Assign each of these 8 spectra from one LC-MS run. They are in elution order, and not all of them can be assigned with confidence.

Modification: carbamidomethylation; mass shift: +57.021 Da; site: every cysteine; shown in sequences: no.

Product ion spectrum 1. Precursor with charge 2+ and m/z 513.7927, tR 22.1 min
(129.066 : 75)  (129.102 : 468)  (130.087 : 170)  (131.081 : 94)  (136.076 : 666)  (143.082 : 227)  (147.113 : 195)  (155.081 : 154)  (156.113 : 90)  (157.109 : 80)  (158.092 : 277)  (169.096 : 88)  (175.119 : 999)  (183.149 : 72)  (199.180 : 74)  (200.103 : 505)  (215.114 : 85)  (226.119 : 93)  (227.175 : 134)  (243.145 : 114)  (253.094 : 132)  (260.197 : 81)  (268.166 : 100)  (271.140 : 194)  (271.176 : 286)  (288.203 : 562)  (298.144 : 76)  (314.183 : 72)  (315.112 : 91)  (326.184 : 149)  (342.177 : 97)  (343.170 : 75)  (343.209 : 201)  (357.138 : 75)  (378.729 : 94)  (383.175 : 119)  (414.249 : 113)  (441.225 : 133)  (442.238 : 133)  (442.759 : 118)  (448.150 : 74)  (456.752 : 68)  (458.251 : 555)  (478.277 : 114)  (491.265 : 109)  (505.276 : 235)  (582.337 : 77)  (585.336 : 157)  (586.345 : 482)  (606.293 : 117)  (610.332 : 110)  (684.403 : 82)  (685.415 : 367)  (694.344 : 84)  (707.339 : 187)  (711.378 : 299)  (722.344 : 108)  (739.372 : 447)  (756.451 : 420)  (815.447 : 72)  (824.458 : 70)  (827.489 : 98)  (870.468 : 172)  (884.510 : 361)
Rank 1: AAGAAVKPWR
Probability correct: 0.99
Formula: C47H75N15O11 | Precursor error: -6.0 ppm | Observed mass: 1025.571 Da
Assigned peaks: y1 175.119, y3 458.251, y4 586.345, y5 685.415, y5^2 343.209, y6 756.451, y6^2 378.729, y7 827.489, y7^2 414.249, y8 884.510, y8^2 442.759, y9^2 478.277, b2 143.082, b3 200.103, b4 271.140, b5 342.177, y1-18 157.109, y1-17 158.092, y3-17 441.225, a4 243.145, a5 314.183, int. AG 129.066

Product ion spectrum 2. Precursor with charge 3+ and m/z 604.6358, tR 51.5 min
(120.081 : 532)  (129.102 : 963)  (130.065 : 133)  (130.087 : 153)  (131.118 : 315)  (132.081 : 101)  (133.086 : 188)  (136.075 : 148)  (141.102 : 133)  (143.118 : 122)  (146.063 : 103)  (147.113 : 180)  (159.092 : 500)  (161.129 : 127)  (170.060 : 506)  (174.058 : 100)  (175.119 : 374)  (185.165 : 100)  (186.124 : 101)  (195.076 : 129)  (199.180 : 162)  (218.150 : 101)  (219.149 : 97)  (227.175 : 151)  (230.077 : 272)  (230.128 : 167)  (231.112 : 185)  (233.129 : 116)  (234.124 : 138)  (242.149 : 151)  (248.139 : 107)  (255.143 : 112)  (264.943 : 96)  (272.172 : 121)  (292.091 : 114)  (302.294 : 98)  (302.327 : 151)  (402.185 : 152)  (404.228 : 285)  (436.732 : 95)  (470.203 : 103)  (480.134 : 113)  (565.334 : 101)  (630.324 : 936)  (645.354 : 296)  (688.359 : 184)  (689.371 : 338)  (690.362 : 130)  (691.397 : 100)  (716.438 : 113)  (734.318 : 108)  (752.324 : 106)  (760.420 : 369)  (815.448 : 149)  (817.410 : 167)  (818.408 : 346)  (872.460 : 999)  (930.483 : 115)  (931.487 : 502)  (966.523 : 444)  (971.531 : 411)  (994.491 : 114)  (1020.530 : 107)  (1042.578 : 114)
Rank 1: unidentified
Observed mass: 1810.886 Da

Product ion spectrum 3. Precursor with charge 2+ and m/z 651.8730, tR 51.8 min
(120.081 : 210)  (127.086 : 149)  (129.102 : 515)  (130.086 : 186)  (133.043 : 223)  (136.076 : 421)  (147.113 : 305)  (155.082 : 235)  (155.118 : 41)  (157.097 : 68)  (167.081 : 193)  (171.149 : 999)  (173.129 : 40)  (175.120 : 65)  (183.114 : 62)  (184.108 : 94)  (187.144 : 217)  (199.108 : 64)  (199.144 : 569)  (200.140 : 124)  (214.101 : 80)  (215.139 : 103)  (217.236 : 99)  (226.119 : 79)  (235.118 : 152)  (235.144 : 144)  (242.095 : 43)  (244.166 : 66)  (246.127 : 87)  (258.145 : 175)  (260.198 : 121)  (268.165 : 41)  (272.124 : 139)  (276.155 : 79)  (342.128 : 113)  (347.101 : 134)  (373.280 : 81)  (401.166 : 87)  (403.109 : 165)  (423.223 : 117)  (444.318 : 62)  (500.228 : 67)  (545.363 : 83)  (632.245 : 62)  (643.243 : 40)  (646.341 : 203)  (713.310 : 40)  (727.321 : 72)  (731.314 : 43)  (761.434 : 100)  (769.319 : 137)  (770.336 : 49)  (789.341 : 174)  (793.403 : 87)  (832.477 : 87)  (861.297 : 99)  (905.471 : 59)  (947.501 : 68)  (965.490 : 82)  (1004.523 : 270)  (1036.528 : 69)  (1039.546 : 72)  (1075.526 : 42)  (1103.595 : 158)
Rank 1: VVVGDASETALLK at M+1
Probability correct: 0.99
Formula: C57H100N14O20 | From protein: Potassium-transporting ATPase alpha chain 2 (Atp12a, Q9Z1W8) | Observed mass: 1301.731 Da (M+1 peak)
Assigned peaks: y1 147.113, y2 260.198, y3 373.280, y4 444.318, y5 545.363, y7 761.434, y8 832.477, y9 947.501, y10 1004.523, y11 1103.595, b2 199.144, y1-18 129.102, y1-17 130.086, a2 171.149, int. VGD 272.124

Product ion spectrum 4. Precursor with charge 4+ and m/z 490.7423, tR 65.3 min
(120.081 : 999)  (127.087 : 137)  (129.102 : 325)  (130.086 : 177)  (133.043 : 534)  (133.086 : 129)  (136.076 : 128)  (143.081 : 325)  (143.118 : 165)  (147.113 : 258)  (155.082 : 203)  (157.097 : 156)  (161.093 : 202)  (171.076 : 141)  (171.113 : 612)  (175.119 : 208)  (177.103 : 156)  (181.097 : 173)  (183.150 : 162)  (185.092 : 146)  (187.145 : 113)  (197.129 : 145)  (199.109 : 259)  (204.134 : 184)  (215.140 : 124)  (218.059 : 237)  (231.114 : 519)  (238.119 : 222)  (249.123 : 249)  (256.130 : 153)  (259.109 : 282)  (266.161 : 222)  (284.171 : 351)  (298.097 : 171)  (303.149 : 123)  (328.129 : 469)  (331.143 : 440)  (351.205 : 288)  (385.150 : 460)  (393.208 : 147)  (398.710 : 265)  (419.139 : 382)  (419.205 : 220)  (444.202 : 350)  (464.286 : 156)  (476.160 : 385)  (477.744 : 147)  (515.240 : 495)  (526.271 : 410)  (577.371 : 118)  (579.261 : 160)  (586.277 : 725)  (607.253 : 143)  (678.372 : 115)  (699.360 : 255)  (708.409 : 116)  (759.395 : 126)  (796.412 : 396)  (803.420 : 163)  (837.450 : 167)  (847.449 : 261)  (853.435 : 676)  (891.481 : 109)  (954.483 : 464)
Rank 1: EFCGLITSPTGPLAACHK at M+1
Probability correct: 0.99
Formula: C85H135N23O26S2 | From protein: Mucin-2 (Fcgbpl1, E9PVG8) | Observed mass: 1958.940 Da (M+1 peak)
Assigned peaks: y1 147.113, y2 284.171, y3 444.202, y4 515.240, y5 586.277, y6 699.360, y7 796.412, y7^2 398.710, y8 853.435, y9 954.483, y9^2 477.744, y10^2 526.271, b5 607.253, y1-18 129.102, y1-17 130.086, y2-18 266.161, b2-18 259.109, b3-18 419.139, b4-18 476.160, a2 249.123, a5 579.261, int. GP-28 127.087, int. AA 143.081, int. GL-28 143.118, int. GP 155.082, int. SP-28 157.097, int. GL 171.113, int. PT-18 181.097, int. SP 185.092, int. IT-28 187.145, int. IT-18 197.129, int. PT 199.109, int. IT 215.140, int. CG 218.059, int. PTG-18 238.119, int. PTG 256.130, int. CH 298.097, int. CGL 331.143, imm. F 120.081, imm. C(cam) 133.043

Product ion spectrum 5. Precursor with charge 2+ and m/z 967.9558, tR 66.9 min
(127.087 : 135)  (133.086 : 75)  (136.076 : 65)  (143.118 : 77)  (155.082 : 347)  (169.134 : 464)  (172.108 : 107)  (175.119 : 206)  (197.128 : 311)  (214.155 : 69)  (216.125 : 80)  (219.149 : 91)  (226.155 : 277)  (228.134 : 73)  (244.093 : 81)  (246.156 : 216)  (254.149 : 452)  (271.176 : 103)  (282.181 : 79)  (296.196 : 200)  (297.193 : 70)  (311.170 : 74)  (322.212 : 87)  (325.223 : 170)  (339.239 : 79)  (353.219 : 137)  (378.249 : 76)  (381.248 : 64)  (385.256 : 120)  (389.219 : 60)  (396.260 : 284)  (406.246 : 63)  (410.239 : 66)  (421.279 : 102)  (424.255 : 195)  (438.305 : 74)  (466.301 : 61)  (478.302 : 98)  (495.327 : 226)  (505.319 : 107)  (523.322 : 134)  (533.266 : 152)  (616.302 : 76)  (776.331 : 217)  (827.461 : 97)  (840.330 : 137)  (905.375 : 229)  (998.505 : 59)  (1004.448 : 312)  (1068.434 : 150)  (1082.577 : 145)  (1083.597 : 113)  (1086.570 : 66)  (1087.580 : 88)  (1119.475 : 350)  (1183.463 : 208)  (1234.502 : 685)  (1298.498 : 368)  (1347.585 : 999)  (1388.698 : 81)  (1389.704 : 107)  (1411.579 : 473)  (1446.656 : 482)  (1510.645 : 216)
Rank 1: GLGPVVLDDVECM[+15.9949]GTEAR at M+1
Probability correct: 0.99
Formula: C79H132N22O30S2 | From protein: Scavenger receptor cysteine-rich domain-containing protein DMBT1 (Cdcp3, A0A1L1SUH6) | Observed mass: 1933.897 Da (M+1 peak)
Assigned peaks: y1 175.119, y2 246.156, y5 533.266, y7 840.330, y9 1068.434, y10 1183.463, y11 1298.498, y12 1411.579, y13 1510.645, b3 228.134, b5 424.255, b6 523.322, y6-64 616.302, y7-64 776.331, y8-64 905.375, y9-64 1004.448, y10-64 1119.475, y11-64 1234.502, y12-64 1347.585, y13-64 1446.656, b5-18 406.246, a2 143.118, a5 396.260, a6 495.327, int. GPV 254.149, int. PVV 296.196, int. GPVV 353.219

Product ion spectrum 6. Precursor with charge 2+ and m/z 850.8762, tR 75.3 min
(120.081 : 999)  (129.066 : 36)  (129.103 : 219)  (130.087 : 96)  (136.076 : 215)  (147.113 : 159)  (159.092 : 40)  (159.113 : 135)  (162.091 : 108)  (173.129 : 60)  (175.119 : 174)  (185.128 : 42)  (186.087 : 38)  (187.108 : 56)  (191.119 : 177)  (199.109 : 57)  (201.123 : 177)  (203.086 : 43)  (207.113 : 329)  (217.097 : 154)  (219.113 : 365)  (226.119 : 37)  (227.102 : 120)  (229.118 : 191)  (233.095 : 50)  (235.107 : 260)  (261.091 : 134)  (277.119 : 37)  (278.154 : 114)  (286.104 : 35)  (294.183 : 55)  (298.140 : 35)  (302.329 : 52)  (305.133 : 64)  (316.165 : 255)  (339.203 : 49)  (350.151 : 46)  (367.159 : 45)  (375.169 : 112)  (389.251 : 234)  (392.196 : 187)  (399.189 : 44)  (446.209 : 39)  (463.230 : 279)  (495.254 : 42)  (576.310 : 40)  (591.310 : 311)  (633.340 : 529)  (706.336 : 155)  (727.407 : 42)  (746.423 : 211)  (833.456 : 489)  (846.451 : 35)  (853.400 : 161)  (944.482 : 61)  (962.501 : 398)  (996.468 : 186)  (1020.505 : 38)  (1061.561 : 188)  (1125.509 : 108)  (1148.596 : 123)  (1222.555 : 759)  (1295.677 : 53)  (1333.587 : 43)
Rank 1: FAMEPEE[+14.0157]FDSDTLR
Probability correct: 0.90
Formula: C74H109N17O27S | Precursor error: -1.2 ppm | From protein: Protein disulfide-isomerase A4 (Pdia4, P08003) | Observed mass: 1699.738 Da
Assigned peaks: y1 175.119, y3 389.251, y5 591.310, y6 706.336, y7 853.400, y8 996.468, y9 1125.509, y10 1222.555, b2 219.113, b3 350.151, y11-18 1333.587, a2 191.119, imm. F 120.081

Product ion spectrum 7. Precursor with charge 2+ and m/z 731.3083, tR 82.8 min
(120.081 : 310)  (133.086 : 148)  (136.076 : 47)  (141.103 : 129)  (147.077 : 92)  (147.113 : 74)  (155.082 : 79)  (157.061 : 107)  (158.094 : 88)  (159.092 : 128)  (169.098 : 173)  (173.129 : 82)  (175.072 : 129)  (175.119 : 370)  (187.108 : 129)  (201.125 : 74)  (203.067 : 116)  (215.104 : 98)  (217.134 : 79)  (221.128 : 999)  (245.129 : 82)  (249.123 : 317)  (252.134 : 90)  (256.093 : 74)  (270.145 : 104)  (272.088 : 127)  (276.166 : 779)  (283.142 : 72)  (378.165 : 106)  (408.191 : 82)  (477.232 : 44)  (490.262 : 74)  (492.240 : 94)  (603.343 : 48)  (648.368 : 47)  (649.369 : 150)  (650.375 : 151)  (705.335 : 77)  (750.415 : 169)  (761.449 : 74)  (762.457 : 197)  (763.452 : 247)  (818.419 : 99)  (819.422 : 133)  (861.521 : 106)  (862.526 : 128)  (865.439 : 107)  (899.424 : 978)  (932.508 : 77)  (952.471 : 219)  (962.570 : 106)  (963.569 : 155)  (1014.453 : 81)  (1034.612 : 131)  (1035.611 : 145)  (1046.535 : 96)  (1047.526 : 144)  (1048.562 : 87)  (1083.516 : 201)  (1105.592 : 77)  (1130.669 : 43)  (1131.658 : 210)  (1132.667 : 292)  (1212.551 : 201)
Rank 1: SSDSADPFYWMR
Probability correct: 0.85
Runners-up: anything else, 0.15
Formula: C65H88N16O21S | Precursor error: -0.7 ppm | Observed mass: 1460.602 Da
Assigned peaks: y1 175.119, y3 492.240, y6 899.424, y7 1014.453, b2 175.072, y1-17 158.094, b2-18 157.061, b3-18 272.088, a2 147.077, int. PFY 408.191, imm. F 120.081, imm. Y 136.076, imm. W 159.092

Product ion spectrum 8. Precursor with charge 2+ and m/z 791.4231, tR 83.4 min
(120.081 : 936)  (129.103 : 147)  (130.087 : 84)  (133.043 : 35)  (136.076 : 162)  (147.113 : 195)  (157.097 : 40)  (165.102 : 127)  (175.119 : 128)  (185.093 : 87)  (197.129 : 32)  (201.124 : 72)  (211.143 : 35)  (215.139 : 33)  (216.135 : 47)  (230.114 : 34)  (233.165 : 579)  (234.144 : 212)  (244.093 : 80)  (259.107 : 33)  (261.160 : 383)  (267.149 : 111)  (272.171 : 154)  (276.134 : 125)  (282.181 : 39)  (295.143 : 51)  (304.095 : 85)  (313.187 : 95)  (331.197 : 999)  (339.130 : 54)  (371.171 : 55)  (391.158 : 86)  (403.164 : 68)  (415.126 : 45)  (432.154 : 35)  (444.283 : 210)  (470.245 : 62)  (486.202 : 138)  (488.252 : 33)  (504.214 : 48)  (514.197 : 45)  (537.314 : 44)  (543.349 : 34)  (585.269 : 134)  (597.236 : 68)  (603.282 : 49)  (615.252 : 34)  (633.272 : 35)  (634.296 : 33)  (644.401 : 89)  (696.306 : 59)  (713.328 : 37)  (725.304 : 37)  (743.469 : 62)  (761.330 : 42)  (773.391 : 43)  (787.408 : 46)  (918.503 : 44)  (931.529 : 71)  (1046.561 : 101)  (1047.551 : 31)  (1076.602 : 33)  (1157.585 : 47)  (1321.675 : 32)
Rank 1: IFFQDGMVTVIPSK
Probability correct: 0.99
Formula: C74H116N16O20S | Precursor error: +2.8 ppm | From protein: Mucin-2 (Fcgbpl1, E9PVG8) | Observed mass: 1580.832 Da
Assigned peaks: y1 147.113, y2 234.144, y3 331.197, y4 444.283, y5 543.349, y6 644.401, y7 743.469, y9 931.529, y10 1046.561, y12 1321.675, b2 261.160, y1-18 129.103, y1-17 130.087, y2-18 216.135, y3-18 313.187, y11-17 1157.585, b5-17 634.296, a2 233.165, int. PS-28 157.097, int. PS 185.093, int. VT 201.124, int. IP 211.143, int. QD 244.093, int. FF-28 267.149, int. FQ 276.134, int. FF 295.143, int. DGM 304.095, int. FQD 391.158, int. DGMV 403.164, int. QDGM 432.154, imm. F 120.081

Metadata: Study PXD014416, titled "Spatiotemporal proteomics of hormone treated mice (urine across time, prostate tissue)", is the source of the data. The specimen is from Mus musculus. Sample conditions: material: prostate; treatment: untreated; time: 8 weeks. Digestion: trypsin. Fragmentation: HCD; instrument: Q Exactive.